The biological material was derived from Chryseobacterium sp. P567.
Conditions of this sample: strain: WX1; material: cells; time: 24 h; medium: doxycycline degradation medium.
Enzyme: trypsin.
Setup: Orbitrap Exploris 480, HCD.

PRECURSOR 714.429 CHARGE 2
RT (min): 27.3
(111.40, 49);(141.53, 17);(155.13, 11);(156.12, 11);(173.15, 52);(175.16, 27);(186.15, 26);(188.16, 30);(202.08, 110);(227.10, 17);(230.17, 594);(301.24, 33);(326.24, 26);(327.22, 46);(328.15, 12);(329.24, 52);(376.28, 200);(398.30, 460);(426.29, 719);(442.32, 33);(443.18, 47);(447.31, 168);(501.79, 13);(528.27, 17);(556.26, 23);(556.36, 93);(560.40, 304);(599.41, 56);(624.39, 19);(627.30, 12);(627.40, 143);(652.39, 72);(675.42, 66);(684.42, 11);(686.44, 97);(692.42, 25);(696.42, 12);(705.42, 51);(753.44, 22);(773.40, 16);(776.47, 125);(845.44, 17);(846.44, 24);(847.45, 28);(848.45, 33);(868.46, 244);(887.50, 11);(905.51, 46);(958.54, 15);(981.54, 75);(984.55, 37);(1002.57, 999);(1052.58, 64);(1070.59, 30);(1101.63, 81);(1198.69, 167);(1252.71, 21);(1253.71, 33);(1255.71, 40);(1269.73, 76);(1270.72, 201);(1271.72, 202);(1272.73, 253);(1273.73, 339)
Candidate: [TMT6plex]-PVPETDIAK[TMT6plex]
Chance of being right: 0.99
Modifications: a TMT 6/10/11-plex tag on the N-terminus and a TMT 6/10/11-plex tag on K9
Chemical formula: C59[13C]8H112N12[15N]2O19
Theoretical neutral mass: 1426.8437 Da
Intensity explained: 65%
Observed mass: 1426.843 Da
Stretches of unproven order: none
Matched peaks: 227.10 (internal PE), 230.17 (tag ion), 327.22 (b1), 328.15 (internal PET), 376.28 (y1), 398.30 (a2), 426.29 (b2), 443.18 (internal PETD), 447.31 (y2), 501.79 (y7(2+)), 556.26 (internal PETDI), 560.40 (y3), 624.39 (a4), 627.30 (internal PETDIA), 652.39 (b4), 675.42 (y4), 705.42 (prec-18(2+)), 753.44 (b5), 776.47 (y5), 868.46 (b6), 887.50 (y6-18), 905.51 (y6), 981.54 (b7), 984.55 (y7-18), 1002.57 (y7), 1052.58 (b8), 1101.63 (y8)